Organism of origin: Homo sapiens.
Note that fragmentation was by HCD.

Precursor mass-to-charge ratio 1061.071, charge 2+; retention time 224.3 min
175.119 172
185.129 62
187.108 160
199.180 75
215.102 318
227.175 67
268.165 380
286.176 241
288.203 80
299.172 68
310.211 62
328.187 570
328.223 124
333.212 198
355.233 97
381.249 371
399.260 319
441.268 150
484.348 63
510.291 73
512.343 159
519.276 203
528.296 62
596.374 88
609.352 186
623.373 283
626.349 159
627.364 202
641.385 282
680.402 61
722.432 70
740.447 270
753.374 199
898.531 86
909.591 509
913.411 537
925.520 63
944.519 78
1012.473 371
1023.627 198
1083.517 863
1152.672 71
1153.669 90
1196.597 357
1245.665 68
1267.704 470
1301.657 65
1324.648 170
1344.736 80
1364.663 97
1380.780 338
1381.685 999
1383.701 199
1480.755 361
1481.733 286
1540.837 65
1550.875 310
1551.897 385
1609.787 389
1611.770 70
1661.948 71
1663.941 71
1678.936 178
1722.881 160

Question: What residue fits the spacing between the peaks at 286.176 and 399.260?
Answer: The step is 113.084; leucine or isoleucine (L/I) has residue mass 113.084 and matches it.

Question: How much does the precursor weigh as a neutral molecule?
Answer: M = (m/z − 1.00728) × 2 = 2120.127 Da.

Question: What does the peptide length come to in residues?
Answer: It contains 20 residues.

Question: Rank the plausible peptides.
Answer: ALTLLEVGQIAVC[+57.0215]SFGESVK
Confidence in the match: almost certain, 99%

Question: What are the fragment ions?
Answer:
mz,ion
185.13,b2
187.11,int. SV
199.18,int. LL-CO
227.18,int. LL
268.17,b3-H2O
286.18,b3
299.17,int. GQI
310.21,int. LTL-H2O
328.22,int. LTL
333.21,y3
381.25,b4-H2O
399.26,b4
484.35,a5
512.34,b5
519.28,y5
623.37,b6-H2O
641.39,b6
722.43,b7-H2O
740.45,b7
753.37,y7
913.41,y8
925.52,b9
1012.47,y9
1083.52,y10
1196.60,y11
1324.65,y12
1364.66,y13-NH3
1381.69,y13
1480.76,y14
1609.79,y15
1722.88,y16

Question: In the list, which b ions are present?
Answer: b2, b3, b4, b5, b6, b7 and b9.

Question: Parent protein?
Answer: Midasin (MDN1, Q9NU22), residues 5414 to 5433.

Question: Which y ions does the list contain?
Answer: y3, y5, y7, y8, y9, y10, y11, y12, y13, y14, y15 and y16.

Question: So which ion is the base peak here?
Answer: That's y13 at m/z 1381.685, in other words the last 13 residues (GQIAVCSFGESVK), charge 1+.